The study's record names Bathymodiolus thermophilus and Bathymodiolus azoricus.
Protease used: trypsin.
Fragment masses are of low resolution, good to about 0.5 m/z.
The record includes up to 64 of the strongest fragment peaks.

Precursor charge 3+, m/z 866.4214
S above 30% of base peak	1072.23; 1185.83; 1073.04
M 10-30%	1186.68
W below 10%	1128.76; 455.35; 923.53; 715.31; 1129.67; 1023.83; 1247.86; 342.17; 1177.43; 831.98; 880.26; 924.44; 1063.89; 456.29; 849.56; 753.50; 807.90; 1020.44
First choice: NINLPSLSSGDNQDDKTYIFEAR
Confidence in the match: 0.90
Modified residues: none
Monoisotopic mass: 2596.2405 Da
Explained intensity: 70%
Cleavages seen: 6 of 22
Measured neutral mass: 2596.242 Da
Fragment annotation: 880.26 (y15^2), 923.53 (y16^2), 1023.83 (y18^2), 1072.23 (y19^2), 715.31 (y19^3), 1128.76 (y20^2), 1185.83 (y21^2), 342.17 (b3), 455.35 (b4), 456.29 (b4 M+1)